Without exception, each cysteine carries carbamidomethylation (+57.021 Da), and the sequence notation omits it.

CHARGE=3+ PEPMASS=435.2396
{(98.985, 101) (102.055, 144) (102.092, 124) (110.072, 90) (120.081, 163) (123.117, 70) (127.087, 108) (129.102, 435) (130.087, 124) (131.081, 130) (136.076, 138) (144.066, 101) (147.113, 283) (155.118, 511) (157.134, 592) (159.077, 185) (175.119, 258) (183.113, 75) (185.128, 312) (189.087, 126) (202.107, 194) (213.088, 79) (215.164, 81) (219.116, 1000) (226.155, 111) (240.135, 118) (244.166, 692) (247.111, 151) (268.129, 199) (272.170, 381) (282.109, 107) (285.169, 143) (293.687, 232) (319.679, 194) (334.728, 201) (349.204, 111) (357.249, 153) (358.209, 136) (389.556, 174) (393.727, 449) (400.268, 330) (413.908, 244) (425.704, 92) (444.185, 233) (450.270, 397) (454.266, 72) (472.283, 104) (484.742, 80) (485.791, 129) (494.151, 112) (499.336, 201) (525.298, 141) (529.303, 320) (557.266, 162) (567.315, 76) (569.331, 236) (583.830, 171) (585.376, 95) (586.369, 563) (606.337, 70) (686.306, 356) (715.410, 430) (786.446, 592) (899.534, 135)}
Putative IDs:
- M(+15.99)VSALAESVKPR: firm
Mods: oxidation on M1
Theoretical neutral mass: 1302.6966 Da
Bonds covered: 10 of 11
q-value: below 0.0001
From protein: Chalcone Isomerase (CHI, D7FP06)
Precursor neutral mass: 1302.697 Da
Fragment ions:
{(98.985, 101) [n/a] (102.055, 144) [imm E] (102.092, 124) [n/a] (110.072, 90) [n/a] (120.081, 163) [n/a] (123.117, 70) [n/a] (127.087, 108) [n/a] (129.102, 435) [n/a] (130.087, 124) [n/a] (131.081, 130) [SA-CO internal] (136.076, 138) [n/a] (144.066, 101) [n/a] (147.113, 283) [n/a] (155.118, 511) [n/a] (157.134, 592) [AL-CO internal] (159.077, 185) [SA internal] (175.119, 258) [y1+] (183.113, 75) [b2-CH4SO+] (185.128, 312) [AL internal] (189.087, 126) [n/a] (202.107, 194) [n/a] (213.088, 79) [n/a] (215.164, 81) [n/a] (219.116, 1000) [a2+] (226.155, 111) [KP internal] (240.135, 118) [n/a] (244.166, 692) [n/a] (247.111, 151) [b2+] (268.129, 199) [n/a] (272.170, 381) [y2+] (282.109, 107) [n/a] (285.169, 143) [n/a] (293.687, 232) [y5++] (319.679, 194) [n/a] (334.728, 201) [n/a] (349.204, 111) [y6-H2O++] (357.249, 153) [n/a] (358.209, 136) [y6++] (389.556, 174) [n/a] (393.727, 449) [y7++] (400.268, 330) [y3+] (413.908, 244) [parent-CH4SO+++] (425.704, 92) [n/a] (444.185, 233) [n/a] (450.270, 397) [y8++] (454.266, 72) [b5-CH4SO+] (472.283, 104) [n/a] (484.742, 80) [n/a] (485.791, 129) [y9++] (494.151, 112) [n/a] (499.336, 201) [y4+] (525.298, 141) [n/a] (529.303, 320) [y10++] (557.266, 162) [n/a] (567.315, 76) [n/a] (569.331, 236) [n/a] (583.830, 171) [n/a] (585.376, 95) [n/a] (586.369, 563) [y5+] (606.337, 70) [n/a] (686.306, 356) [n/a] (715.410, 430) [y6+] (786.446, 592) [y7+] (899.534, 135) [y8+]}

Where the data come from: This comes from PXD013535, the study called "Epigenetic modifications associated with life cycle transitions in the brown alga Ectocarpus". Sample: Ectocarpus siliculosus. Protease used: trypsin. Fragmentation by HCD; spectra measured on Q Exactive HF-X.